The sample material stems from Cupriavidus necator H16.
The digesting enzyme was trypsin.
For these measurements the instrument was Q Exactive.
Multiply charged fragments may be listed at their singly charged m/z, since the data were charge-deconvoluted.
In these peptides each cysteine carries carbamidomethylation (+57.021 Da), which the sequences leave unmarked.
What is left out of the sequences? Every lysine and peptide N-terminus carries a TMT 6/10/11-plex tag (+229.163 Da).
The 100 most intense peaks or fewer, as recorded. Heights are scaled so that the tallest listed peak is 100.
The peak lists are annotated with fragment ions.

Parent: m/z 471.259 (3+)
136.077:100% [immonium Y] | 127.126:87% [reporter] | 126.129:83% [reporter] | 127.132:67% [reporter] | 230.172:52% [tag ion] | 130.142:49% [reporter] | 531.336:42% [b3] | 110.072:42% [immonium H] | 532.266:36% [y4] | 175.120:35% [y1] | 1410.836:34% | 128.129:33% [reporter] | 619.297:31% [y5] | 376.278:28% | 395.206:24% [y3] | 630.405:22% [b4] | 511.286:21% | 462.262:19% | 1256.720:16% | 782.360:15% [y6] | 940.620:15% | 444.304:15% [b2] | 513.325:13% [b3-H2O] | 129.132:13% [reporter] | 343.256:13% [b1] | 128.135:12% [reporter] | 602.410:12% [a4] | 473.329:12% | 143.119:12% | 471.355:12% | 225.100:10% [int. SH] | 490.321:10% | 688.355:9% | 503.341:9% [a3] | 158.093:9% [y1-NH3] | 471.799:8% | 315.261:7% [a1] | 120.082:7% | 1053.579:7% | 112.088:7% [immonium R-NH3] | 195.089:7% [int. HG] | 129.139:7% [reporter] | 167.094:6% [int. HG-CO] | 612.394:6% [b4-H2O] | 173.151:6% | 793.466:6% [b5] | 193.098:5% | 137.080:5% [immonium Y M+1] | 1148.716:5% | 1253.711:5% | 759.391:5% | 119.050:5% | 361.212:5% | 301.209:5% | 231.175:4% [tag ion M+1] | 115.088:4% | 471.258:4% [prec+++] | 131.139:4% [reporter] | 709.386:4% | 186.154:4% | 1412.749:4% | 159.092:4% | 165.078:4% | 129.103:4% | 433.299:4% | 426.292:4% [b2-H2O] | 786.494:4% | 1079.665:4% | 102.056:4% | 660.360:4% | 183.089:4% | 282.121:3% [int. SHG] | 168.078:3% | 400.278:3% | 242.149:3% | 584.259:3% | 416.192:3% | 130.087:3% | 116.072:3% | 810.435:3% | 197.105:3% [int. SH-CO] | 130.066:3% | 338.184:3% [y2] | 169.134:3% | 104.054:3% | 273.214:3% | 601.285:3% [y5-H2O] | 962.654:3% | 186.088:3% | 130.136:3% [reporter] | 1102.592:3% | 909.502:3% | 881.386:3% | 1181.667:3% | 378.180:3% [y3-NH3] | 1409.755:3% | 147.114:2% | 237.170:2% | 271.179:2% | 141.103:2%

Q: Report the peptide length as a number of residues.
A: 10 residues in total.

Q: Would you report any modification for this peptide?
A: The answer is no.

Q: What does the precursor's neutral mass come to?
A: The value is 1410.755 Da, the product of (m/z − 1.00728) and 3.

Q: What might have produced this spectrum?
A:
- LTSVYSHGYR [0.90]